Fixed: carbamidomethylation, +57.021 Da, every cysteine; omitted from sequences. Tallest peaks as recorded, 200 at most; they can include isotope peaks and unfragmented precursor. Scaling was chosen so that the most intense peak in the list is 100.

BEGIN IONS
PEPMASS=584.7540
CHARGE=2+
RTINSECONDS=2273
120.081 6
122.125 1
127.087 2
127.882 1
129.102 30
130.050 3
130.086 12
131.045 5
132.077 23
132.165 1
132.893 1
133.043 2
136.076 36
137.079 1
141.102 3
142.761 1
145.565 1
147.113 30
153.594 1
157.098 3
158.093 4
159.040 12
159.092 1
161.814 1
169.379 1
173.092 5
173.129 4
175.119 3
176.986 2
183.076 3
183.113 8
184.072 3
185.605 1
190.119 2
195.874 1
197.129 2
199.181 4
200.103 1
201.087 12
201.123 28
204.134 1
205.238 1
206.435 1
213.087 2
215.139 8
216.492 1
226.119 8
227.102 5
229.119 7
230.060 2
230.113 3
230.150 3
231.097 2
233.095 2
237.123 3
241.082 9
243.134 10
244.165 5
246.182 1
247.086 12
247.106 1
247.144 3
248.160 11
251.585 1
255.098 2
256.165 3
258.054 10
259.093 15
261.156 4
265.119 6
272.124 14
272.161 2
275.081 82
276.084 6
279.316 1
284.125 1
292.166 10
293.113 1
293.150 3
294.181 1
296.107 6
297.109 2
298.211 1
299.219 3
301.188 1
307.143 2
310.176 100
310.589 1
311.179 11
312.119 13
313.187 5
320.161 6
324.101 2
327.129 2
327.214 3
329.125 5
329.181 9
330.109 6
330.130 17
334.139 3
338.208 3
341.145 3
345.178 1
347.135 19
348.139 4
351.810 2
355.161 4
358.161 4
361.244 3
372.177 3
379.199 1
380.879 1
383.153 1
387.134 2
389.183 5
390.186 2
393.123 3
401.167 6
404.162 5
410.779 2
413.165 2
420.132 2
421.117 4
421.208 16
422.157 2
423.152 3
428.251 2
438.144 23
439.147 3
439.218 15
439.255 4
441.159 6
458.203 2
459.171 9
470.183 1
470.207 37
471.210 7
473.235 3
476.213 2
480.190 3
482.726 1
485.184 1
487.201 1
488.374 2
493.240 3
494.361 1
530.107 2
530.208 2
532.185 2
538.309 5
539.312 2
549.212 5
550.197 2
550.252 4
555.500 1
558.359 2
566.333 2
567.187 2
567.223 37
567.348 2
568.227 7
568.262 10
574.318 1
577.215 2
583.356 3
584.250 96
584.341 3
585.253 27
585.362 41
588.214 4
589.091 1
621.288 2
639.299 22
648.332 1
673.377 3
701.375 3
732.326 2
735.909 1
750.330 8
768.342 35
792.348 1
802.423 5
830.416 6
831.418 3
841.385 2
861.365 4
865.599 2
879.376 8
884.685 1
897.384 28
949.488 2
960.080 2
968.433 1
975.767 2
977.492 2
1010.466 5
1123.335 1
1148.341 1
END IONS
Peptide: [Carbamyl]-DLEEAEEYK
Confidence: very strong
PTMs: carbamylation on the N-terminus
Precursor mass error: +0.2 ppm
Bond coverage: 8 of 8
Source protein: Tubulin-specific chaperone A (TBCA, O75347)
Location: 87-95
Order not fixed by the main ion series: none
Fragment matches: 129.102 -> y1-H2O, 130.086 -> y1-NH3, 131.045 -> a1, 136.076 -> imm Y, 137.079 -> imm Y+i, 147.113 -> y1, 159.040 -> b1, 272.124 -> b2, 292.166 -> y2-H2O, 293.150 -> y2-NH3, 310.176 -> y2, 311.179 -> y2+i, 312.119 -> internal EEA-H2O, 330.130 -> internal EEA, 372.177 -> internal LEE, 383.153 -> b3-H2O, 401.167 -> b3, 421.208 -> y3-H2O, 422.157 -> internal EEY, 439.218 -> y3, 459.171 -> internal EEAE, 530.208 -> b4, 550.252 -> y4-H2O, 568.262 -> y4, 621.288 -> y5-H2O, 639.299 -> y5, 750.330 -> y6-H2O, 768.342 -> y6, 879.376 -> y7-H2O, 897.384 -> y7, 1010.466 -> y8

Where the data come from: organism=Homo sapiens. The sample: clinical group: histologically normal; time: adult; material: monocytes; extract: basic reversed-phase peptide fractionation; method: basic reversed-phase fractionation, LTQ Orbitrap Elite; fraction: 16. Protein cleavage by trypsin. Acquired with HCD fragmentation.